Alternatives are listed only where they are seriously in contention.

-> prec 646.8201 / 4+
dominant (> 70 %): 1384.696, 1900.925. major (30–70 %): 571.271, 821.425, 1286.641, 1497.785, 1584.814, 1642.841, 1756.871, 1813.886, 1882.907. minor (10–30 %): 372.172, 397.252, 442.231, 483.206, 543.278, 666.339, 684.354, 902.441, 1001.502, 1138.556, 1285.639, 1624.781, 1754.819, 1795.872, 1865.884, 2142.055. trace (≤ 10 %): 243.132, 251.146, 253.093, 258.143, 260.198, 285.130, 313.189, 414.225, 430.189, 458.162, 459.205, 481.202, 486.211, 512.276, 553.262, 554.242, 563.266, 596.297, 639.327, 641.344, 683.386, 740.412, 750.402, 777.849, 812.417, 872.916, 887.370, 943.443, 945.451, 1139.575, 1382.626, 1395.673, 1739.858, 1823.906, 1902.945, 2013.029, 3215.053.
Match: AQLEEISGDGSLVFHVENFDHLK [very high, 99%]
Chemical formula: C115H174N30O38
Explained intensity: 72%
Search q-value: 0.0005
Observed mass: 2583.251 Da
Stretches of unproven order: A1-L3, E17-F19, L22-K23
Peak assignments:
243.132,LE internal
253.093,DH internal
258.143,ISG internal
260.198,y2
313.189,b3
397.252,y3
442.231,b4
459.205,EEIS internal
512.276,y4
543.278,a5
553.262,b5-18
554.242,b5-17
571.271,b5
641.344,y5-18
666.339,b6-18
684.354,b6
812.417,y14-18(2+)
821.425,y14(2+)
902.441,y7
943.443,b9
1001.502,y8
1138.556,y9
1285.639,y10
1384.696,y11
1497.785,y12
1584.814,y13
1624.781,y14-17
1739.858,y15-17
1756.871,y15
1795.872,y16-18
1813.886,y16
1882.907,y17-18
1900.925,y17

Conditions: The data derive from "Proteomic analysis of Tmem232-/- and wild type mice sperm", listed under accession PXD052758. Sampled organism(s): Mus musculus. The study asks how loss of the transmembrane protein TMEM232 causes immotile, malformed sperm and male infertility in mice. Sperm from caudal epididymides of three Tmem232 knockout and three wild-type adult mice were compared by TMT-labelled quantitative proteomics. Recorded for this sample: material: sperm from caudal epididymis; time: 8 weeks old; multiplexed genotypes: Tmem232 knockout and wild type. The peptides result from digestion with trypsin. Acquisition was done on timsTOF Pro. Charge deconvolution was applied to those fragments whose charge was readable.